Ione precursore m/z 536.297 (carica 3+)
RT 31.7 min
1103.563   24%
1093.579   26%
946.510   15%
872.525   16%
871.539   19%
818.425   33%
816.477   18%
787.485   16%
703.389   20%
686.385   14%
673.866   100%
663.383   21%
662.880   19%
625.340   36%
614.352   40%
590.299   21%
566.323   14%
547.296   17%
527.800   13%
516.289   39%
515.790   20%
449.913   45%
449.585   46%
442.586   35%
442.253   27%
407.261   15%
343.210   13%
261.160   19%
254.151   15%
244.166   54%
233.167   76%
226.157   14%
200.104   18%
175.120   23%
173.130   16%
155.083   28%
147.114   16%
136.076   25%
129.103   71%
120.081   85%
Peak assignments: {"673.866": "y12^2", "120.081": "imm. F", "233.167": "a2", "129.103": "y1-H2O", "244.166": "y2", "625.340": "y11^2", "818.425": "y7", "155.083": "PG internal", "1093.579": "y9", "590.299": "y5", "703.389": "y6", "261.160": "b2", "547.296": "y9^2", "147.114": "y1", "946.510": "y8", "254.151": "PGV internal", "226.157": "y2-H2O"}
Rank 1: IFPGVFKDLSQMPK
Est. probability: 99%
Formula: C76H119N17O19S; Monoisotopic mass: 1605.8589 Da; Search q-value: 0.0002; Taxon: Acididesulfobacillus acetoxydans; Measured neutral mass: 1605.869 Da; Order taken from the database: I1-F2, G4-V5, S10-M12

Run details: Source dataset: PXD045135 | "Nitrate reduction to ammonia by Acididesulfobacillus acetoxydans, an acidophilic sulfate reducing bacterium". Source organism: Acididesulfobacillus acetoxydans. Sample details: strain: DSM 29876; material: cells; medium: anoxic basal medium with glycerol and yeast extract; time: mid-exponential phase; treatment: sulfate as electron acceptor (20 mM sulfate). Proteolysis: trypsin. The fragmentation method was HCD, and the measurements were made on Orbitrap Exploris 480.